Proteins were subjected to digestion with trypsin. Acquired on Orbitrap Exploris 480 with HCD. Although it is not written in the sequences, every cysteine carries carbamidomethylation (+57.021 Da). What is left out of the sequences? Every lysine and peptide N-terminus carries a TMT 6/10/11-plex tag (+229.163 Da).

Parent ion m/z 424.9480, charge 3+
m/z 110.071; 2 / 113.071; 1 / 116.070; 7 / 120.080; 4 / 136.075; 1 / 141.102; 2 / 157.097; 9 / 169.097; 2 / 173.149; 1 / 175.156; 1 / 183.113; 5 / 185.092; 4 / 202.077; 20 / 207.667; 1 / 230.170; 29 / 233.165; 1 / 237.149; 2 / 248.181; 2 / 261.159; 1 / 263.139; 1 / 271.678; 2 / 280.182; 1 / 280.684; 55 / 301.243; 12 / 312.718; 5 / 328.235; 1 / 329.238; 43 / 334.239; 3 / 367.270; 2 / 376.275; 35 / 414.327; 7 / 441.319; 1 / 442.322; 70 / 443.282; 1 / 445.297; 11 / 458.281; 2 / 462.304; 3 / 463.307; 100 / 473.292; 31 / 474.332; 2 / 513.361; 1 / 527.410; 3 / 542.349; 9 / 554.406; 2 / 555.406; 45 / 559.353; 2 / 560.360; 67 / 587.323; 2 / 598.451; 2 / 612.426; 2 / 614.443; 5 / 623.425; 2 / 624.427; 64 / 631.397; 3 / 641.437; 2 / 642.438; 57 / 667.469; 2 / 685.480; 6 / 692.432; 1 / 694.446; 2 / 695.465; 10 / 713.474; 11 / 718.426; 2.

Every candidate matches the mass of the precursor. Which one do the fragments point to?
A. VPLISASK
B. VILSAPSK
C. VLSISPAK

Choice B, VILSAPSK.

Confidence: almost certain
Fragment annotation: [(376.275, "y1 +K"), (463.307, "y2 +S"), (560.360, "y3 +P"), (280.684, "y3²⁺"), (631.397, "y4 +A"), (718.426, "y5 +S"), (329.238, "b1 +V"), (442.322, "b2 +I"), (555.406, "b3 +L"), (642.438, "b4 +S"), (713.474, "b5 +A"), (445.297, "y2-H2O"), (542.349, "y3-H2O"), (271.678, "y3-H2O²⁺"), (624.427, "b4-H2O"), (695.465, "b5-H2O"), (301.243, "a1"), (414.327, "a2"), (527.410, "a3"), (614.443, "a4"), (685.480, "a5"), (141.102, "internal AP-CO"), (157.097, "internal PS-CO"), (169.097, "internal AP"), (185.092, "internal PS"), (230.170, "tag ion")]